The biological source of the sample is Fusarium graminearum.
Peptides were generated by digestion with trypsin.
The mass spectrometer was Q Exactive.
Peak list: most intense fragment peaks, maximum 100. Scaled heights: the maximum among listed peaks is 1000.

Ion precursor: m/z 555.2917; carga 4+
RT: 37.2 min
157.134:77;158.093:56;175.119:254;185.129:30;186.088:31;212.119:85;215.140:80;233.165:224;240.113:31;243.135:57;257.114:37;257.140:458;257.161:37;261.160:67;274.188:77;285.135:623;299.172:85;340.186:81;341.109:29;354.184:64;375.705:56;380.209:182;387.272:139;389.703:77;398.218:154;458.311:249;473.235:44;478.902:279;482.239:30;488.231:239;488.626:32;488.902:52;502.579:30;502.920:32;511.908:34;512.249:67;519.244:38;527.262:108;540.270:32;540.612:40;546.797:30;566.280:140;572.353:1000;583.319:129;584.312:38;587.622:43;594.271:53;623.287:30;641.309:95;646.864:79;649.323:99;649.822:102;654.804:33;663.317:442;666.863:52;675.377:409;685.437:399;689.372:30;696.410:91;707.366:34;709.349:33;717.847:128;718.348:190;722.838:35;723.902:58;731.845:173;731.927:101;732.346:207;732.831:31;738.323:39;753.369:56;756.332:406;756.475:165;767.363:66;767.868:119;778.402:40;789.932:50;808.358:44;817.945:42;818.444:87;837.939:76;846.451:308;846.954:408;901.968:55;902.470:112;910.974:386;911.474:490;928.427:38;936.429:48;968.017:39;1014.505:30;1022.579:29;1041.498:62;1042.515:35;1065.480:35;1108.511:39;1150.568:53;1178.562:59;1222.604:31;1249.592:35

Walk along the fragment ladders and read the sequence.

The precursor, m/z 555.2917 with charge state 4+, has neutral mass 2217.138 Da.

y series (read from the C-terminus; start 19.018, water plus a proton):
y1 175.119: +156.101 = R
y2 274.188: +99.069 = V
y3 387.272: +113.084 = L/I
y4 458.311: +71.039 = A
y5 572.353: +114.042 = N
y6 685.437: +113.084 = L/I
y7 756.475: +71.038 = A
y9 1022.579: +266.104 = a gap that could be E + H
Difference between MH+ and the last y ion: 1195.57 = an open gap

b series | from N-terminus | start H+ (1.007):
b2 285.135: +284.128 = a gap that could be F + H
b3 398.218: +113.083 = L/I
b4 527.262: +129.044 = E
b? 641.309: +114.047 = a gap consistent with N, or G + G
b? 756.332: +115.023 = D

Across the two ladders, b 756.332 to the complement of y 1022.579: 440.24 = an open gap

Putting the steps together: [284.128]LE[114.047]D[440.24][266.104]ALNALVR. This is not a full sequence. I and L are not distinguished.

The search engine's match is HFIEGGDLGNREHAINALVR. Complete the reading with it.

The gap of 284.128 is HF, calculated 284.127.
The gap of 114.047 is GG, calculated 114.043.
The gap of 440.24 is LGNR, calculated 440.250.
The gap of 266.104 is EH, calculated 266.102.
Total: 2217.140 Da calculated, 2217.138 Da from the precursor.

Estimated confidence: 99%
Fragment matches:
175.119: y1
274.188: y2
387.272: y3
458.311: y4
572.353: y5
685.437: y6
756.475: y7
1022.579: y9
646.864: y11^2+
675.377: y12^2+
817.945: y15^2+
846.451: y16^2+
910.974: y17^2+
285.135: b2
398.218: b3
527.262: b4
641.309: b6
756.332: b7
663.317: b12^2+
731.845: b13^2+
488.231: b13^3+
767.363: b14^2+
511.908: b14^3+
587.622: b16^3+
158.093: y1-NH3
257.161: y2-NH3
666.863: y12-NH3^2+
837.939: y16-NH3^2+
901.968: y17-H2O^2+
902.470: y17-NH3^2+
380.209: b3-H2O
566.280: b5-H2O
738.323: b7-H2O
1178.562: b11-H2O
654.804: b12-NH3^2+
722.838: b13-H2O^2+
257.140: a2
157.134: int AI-CO
185.129: int AI
186.088: int NA
215.140: int IE-CO
233.165: int FI-CO
243.135: int IE
261.160: int FI
299.172: int AIN
732.346: b13^2+ 13C
767.868: b14^2+ 13C
846.954: y16^2+ 13C
911.474: y17^2+ 13C